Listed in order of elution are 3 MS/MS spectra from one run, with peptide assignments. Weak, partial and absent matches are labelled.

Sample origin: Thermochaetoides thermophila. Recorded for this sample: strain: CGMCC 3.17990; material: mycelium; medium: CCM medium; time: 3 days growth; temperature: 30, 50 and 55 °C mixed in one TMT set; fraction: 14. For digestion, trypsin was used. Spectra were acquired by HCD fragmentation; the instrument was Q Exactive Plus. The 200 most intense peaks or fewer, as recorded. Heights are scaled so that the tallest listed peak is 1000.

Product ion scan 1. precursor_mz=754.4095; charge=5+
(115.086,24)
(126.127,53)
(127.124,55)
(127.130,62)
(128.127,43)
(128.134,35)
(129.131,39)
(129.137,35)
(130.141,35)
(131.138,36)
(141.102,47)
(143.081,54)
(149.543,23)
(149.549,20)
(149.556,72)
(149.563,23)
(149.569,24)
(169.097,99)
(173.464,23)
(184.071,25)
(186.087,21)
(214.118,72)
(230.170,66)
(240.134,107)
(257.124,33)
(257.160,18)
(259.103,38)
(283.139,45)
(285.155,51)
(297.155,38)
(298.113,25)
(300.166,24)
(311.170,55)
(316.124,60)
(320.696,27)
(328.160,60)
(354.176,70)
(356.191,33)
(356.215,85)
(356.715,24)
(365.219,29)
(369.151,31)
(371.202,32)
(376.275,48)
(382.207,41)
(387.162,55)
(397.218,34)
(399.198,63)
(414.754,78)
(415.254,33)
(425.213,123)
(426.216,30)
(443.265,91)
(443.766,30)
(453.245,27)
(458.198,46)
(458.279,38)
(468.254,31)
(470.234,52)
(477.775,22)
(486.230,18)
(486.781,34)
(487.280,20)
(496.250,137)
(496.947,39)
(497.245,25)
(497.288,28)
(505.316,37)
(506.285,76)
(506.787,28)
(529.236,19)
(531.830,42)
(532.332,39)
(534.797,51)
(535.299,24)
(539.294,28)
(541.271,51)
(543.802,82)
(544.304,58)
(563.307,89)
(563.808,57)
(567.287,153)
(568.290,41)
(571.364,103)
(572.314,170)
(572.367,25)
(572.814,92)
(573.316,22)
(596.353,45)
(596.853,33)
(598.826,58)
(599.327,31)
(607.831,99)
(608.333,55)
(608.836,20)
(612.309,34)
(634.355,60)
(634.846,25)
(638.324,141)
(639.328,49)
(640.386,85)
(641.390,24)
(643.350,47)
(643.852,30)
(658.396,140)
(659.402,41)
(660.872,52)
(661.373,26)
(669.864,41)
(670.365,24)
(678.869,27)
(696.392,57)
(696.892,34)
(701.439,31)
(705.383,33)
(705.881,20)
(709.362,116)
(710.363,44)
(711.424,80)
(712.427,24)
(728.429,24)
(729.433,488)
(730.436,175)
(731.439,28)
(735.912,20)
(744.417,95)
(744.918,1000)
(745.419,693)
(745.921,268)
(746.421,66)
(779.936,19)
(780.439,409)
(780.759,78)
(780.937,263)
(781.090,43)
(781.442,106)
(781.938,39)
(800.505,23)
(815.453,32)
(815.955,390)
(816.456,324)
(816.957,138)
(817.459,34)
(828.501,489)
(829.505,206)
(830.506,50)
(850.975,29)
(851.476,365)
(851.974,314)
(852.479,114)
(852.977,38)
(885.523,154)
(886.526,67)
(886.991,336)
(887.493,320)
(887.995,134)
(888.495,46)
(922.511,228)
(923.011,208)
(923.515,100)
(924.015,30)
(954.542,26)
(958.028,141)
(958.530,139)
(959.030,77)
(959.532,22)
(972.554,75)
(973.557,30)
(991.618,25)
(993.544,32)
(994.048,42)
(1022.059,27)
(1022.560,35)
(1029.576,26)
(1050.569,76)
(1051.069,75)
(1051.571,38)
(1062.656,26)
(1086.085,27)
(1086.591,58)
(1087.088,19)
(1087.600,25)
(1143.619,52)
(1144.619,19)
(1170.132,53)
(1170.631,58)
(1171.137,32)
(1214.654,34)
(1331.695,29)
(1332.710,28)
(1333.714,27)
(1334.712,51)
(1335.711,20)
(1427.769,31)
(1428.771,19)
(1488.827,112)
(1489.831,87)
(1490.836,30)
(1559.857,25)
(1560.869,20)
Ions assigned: 376.275 -> y1 +K(tmt) | 505.316 -> y2 +E | 634.355 -> y3 +E | 991.618 -> y4 +K(tmt) | 1062.656 -> y5 +A | 531.830 -> y5(2+) | 596.353 -> y6(2+) +E | 660.872 -> y7(2+) +E | 696.392 -> y8(2+) +A | 1488.827 -> y9 +P | 744.918 -> y9(2+) | 496.947 -> y9(3+) | 1559.857 -> y10 +A | 780.439 -> y10(2+) | 815.955 -> y11(2+) +A | 851.476 -> y12(2+) +A | 886.991 -> y13(2+) +A | 922.511 -> y14(2+) +A | 958.028 -> y15(2+) +A | 993.544 -> y16(2+) +A | 1022.059 -> y17(2+) +G | 1050.569 -> y18(2+) +G | 1086.085 -> y19(2+) +A | 1170.132 -> y21(2+) +PA | 458.279 -> b2 +(tmt)-DL | 571.364 -> b3 +L | 658.396 -> b4 +S | 729.433 -> b5 +A | 828.501 -> b6 +V | 885.523 -> b7 +G | 972.554 -> b8 +S | 1029.576 -> b9 +G | 1086.591 -> b10 +G | 1143.619 -> b11 +G | 1214.654 -> b12 +A | 1427.769 -> b15 +AAA | 735.912 -> y9-H2O(2+) | 640.386 -> b4-H2O | 711.424 -> b5-H2O | 954.542 -> b8-H2O | 701.439 -> a5 | 800.505 -> a6 | 115.086 -> int. AA-CO | 141.102 -> int. AP-CO | 143.081 -> int. AA | 169.097 -> int. AP | 186.087 -> int. GGA | 214.118 -> int. AAA | 240.134 -> int. AAP | 257.124 -> int. GGAA | 259.103 -> int. GSGG | 285.155 -> int. AAAA | 297.155 -> int. PAAG | 311.170 -> int. AAAP | 354.176 -> int. PAAGG | 425.213 -> int. PAAGGA | 230.170 -> cleaved tag | 126.127 -> reporter ion | 127.124 -> reporter ion | 127.130 -> reporter ion | 128.127 -> reporter ion | 128.134 -> reporter ion | 129.131 -> reporter ion | 129.137 -> reporter ion | 130.141 -> reporter ion | 131.138 -> reporter ion | 426.216 -> int. PAAGGA iso1 | 532.332 -> y5(2+) iso1 | 572.367 -> b3 iso1 | 596.853 -> y6(2+) iso1 | 641.390 -> b4-H2O iso1 | 659.402 -> b4 iso1 | 661.373 -> y7(2+) iso1 | 696.892 -> y8(2+) iso1 | 712.427 -> b5-H2O iso1 | 730.436 -> b5 iso1 | 731.439 -> b5 iso2 | 745.419 -> y9(2+) iso1 | 745.921 -> y9(2+) iso2 | 746.421 -> y9(2+) iso3 | 780.937 -> y10(2+) iso1 | 781.442 -> y10(2+) iso2 | 781.938 -> y10(2+) iso3 | 816.456 -> y11(2+) iso1 | 816.957 -> y11(2+) iso2 | 817.459 -> y11(2+) iso3 | 829.505 -> b6 iso1 | 830.506 -> b6 iso2 | 851.974 -> y12(2+) iso1 | 852.479 -> y12(2+) iso2 | 852.977 -> y12(2+) iso3 | 886.526 -> b7 iso1 | 887.493 -> y13(2+) iso1 | 887.995 -> y13(2+) iso2 | 888.495 -> y13(2+) iso3 | 923.011 -> y14(2+) iso1 | 923.515 -> y14(2+) iso2 | 924.015 -> y14(2+) iso3 | 958.530 -> y15(2+) iso1 | 959.030 -> y15(2+) iso2 | 959.532 -> y15(2+) iso3 | 973.557 -> b8 iso1 | 994.048 -> y16(2+) iso1 | 1022.560 -> y17(2+) iso1 | 1051.069 -> y18(2+) iso1 | 1051.571 -> y18(2+) iso2 | 1087.600 -> b10 iso1 | 1144.619 -> b11 iso1 | 1170.631 -> y21(2+) iso1 | 1171.137 -> y21(2+) iso2 | 1428.771 -> b15 iso1 | 1489.831 -> y9 iso1 | 1490.836 -> y9 iso2 | 1560.869 -> y10 iso1
ID: (tmt)-DLLSAVGSGGGAAAAPAAGGAAAAAAAPAEEAK(tmt)EEK(tmt) with an M+2 precursor
Conf.: almost certain, 99%
Modifications: a TMT 6/10/11-plex tag on the N-terminus, a TMT 6/10/11-plex tag on K33 and a TMT 6/10/11-plex tag on K36
Matched intensity: 74%
Species: Chaetomium thermophilum

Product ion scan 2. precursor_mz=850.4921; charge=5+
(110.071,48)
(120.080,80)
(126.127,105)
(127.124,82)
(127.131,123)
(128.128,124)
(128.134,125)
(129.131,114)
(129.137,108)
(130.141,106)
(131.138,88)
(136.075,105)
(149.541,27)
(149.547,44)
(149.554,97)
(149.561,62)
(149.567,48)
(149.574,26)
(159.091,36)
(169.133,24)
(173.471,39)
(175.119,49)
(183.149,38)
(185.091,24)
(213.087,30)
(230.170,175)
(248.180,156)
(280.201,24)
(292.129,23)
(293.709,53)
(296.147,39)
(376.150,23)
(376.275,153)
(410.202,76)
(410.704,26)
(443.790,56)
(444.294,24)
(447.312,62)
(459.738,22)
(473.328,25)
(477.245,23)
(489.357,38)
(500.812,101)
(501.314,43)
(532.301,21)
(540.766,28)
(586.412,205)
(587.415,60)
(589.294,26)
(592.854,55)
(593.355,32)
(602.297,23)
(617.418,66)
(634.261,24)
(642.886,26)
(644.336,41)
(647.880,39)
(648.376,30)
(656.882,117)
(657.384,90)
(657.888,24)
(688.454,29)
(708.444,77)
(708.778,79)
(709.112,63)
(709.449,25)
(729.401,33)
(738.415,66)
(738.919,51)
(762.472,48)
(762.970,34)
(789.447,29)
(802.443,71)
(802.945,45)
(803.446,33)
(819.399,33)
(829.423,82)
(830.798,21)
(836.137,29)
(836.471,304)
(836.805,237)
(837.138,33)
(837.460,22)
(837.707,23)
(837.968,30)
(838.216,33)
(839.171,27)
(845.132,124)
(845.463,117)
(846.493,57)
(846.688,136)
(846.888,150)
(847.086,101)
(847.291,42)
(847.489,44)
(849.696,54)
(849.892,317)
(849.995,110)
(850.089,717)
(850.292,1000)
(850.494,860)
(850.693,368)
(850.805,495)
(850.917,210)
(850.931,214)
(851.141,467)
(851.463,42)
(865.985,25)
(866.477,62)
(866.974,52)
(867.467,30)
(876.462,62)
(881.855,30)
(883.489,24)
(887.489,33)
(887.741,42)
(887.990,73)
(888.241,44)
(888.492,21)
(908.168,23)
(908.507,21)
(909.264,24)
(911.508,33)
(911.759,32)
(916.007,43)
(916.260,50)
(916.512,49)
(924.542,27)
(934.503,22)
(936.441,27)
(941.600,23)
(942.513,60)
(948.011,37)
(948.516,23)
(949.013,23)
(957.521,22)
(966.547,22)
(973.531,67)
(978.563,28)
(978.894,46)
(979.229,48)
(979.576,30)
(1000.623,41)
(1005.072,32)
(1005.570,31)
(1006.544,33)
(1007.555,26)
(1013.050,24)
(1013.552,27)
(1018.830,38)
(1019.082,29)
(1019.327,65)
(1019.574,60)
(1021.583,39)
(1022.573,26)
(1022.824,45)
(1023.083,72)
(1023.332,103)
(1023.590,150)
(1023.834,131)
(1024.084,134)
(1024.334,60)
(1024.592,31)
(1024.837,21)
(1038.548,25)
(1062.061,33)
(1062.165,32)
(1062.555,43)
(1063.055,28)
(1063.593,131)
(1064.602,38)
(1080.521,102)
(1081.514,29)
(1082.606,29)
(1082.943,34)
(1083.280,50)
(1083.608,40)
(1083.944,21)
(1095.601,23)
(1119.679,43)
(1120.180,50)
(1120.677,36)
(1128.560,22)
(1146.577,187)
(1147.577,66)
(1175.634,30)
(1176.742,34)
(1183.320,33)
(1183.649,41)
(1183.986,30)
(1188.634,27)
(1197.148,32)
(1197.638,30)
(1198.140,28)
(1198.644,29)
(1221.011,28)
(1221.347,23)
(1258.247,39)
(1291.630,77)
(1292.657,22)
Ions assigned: 376.275 -> y1 +K(tmt) | 489.357 -> y2 +L | 586.412 -> y3 +P | 293.709 -> y3(2+) | 762.472 -> y11(2+) | 1062.165 -> y14(2+) +ELK(tmt) | 708.444 -> y14(3+) | 1119.679 -> y15(2+) +D | 978.563 -> y20(3+) | 1082.606 -> y23(3+) +PSQ | 443.790 -> b4(2+) | 1000.623 -> b5 +N | 500.812 -> b5(2+) | 592.854 -> b7(2+) +PS | 656.882 -> b8(2+) +Q | 738.415 -> b9(2+) +Y | 802.443 -> b10(2+) +Q | 866.477 -> b11(2+) +Q | 948.011 -> b12(2+) +Y | 1062.061 -> b14(2+) +LD | 908.168 -> b17(3+) +ELK(tmt) | 647.880 -> b8-H2O(2+) | 846.493 -> precursor-NH3(5+) | 849.892 -> precursor(5+) | 136.075 -> imm Y | 230.170 -> cleaved tag | 126.127 -> reporter ion | 127.124 -> reporter ion | 127.131 -> reporter ion | 128.128 -> reporter ion | 128.134 -> reporter ion | 129.131 -> reporter ion | 129.137 -> reporter ion | 130.141 -> reporter ion | 131.138 -> reporter ion | 444.294 -> b4(2+) iso1 | 501.314 -> b5(2+) iso1 | 587.415 -> y3 iso1 | 593.355 -> b7(2+) iso1 | 657.384 -> b8(2+) iso1 | 657.888 -> b8(2+) iso2 | 708.778 -> y14(3+) iso1 | 709.112 -> y14(3+) iso2 | 709.449 -> y14(3+) iso3 | 738.919 -> b9(2+) iso1 | 762.970 -> y11(2+) iso1 | 802.945 -> b10(2+) iso1 | 803.446 -> b10(2+) iso2 | 846.688 -> precursor-NH3(5+) iso1 | 846.888 -> precursor-NH3(5+) iso2 | 847.086 -> precursor-NH3(5+) iso3 | 850.089 -> precursor(5+) iso1 | 850.292 -> precursor(5+) iso2 | 850.494 -> precursor(5+) iso3 | 866.974 -> b11(2+) iso1 | 908.507 -> b17(3+) iso1 | 948.516 -> b12(2+) iso1 | 949.013 -> b12(2+) iso2 | 978.894 -> y20(3+) iso1 | 979.229 -> y20(3+) iso2 | 1062.555 -> b14(2+) iso1 | 1063.055 -> b14(2+) iso2 | 1082.943 -> y23(3+) iso1 | 1083.280 -> y23(3+) iso2 | 1083.608 -> y23(3+) iso3 | 1120.180 -> y15(2+) iso1 | 1120.677 -> y15(2+) iso2
ID: (tmt)-AK(tmt)VENPSQYQQYLDELK(tmt)PLREELSIPLK(tmt) with an M+3 precursor
Conf.: almost certain, 99%
Modifications: a TMT 6/10/11-plex tag on the N-terminus, a TMT 6/10/11-plex tag on K2, a TMT 6/10/11-plex tag on K17 and a TMT 6/10/11-plex tag on K28
Matched intensity: 47%
Species: Chaetomium thermophilum

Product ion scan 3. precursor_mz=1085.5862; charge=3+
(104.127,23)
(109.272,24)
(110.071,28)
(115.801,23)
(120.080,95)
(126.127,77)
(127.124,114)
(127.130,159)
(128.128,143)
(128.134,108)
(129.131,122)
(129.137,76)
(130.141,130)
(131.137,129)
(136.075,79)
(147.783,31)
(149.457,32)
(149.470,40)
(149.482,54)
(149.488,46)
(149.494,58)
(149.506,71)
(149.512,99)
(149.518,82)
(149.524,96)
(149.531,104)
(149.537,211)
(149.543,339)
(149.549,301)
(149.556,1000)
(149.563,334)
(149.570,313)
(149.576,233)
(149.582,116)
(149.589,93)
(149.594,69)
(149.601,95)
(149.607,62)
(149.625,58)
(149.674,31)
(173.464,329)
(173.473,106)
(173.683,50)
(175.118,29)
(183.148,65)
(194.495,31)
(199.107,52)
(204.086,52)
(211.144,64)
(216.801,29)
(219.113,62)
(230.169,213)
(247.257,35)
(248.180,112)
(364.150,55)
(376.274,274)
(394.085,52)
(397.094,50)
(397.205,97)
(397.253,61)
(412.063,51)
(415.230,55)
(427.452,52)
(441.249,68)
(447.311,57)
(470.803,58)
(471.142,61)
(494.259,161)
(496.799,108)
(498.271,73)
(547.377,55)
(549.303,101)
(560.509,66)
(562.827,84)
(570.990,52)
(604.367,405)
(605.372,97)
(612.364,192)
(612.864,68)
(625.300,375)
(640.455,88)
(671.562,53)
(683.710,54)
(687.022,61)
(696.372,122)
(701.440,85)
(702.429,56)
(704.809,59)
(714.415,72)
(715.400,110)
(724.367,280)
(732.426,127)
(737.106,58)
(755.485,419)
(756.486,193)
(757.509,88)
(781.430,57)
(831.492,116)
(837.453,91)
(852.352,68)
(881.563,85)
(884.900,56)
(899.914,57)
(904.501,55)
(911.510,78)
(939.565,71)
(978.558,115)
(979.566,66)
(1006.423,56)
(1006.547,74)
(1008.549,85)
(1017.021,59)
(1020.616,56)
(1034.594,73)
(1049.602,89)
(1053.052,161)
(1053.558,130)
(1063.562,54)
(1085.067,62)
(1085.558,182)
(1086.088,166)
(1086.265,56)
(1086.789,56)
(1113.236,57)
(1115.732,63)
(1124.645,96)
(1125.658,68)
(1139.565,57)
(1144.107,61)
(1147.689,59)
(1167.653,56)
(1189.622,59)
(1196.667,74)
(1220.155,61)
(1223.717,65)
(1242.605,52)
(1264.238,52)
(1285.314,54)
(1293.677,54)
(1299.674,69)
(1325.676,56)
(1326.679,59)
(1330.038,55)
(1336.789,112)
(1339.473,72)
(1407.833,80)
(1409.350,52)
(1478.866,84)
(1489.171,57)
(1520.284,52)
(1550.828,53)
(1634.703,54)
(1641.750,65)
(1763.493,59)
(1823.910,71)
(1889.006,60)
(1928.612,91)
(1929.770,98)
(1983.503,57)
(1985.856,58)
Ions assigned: 376.274 -> y1 +K(tmt) | 604.367 -> y3 +PM | 732.426 -> y4 +Q | 831.492 -> y5 +V | 978.558 -> y6 +F | 1049.602 -> y7 +A | 1196.667 -> y8 +F | 640.455 -> b4 | 755.485 -> b5 +D | 714.415 -> y4-H2O | 715.400 -> y4-NH3 | 120.080 -> imm F | 230.169 -> cleaved tag | 126.127 -> reporter ion | 127.124 -> reporter ion | 127.130 -> reporter ion | 128.128 -> reporter ion | 128.134 -> reporter ion | 129.131 -> reporter ion | 129.137 -> reporter ion | 130.141 -> reporter ion | 131.137 -> reporter ion | 605.372 -> y3 iso1 | 756.486 -> b5 iso1 | 979.566 -> y6 iso1
ID: (tmt)-ILALDP(ox)SANVIAAGDFNEFAFVQPMK(tmt) with an M+2 precursor
Conf.: more likely than not, 65%
Other contenders: (tmt)-ILALDPSANVIAAGDFNEFAFVQPM(ox)K(tmt) with an M+2 precursor (less likely, 20%)
Species: Chaetomium thermophilum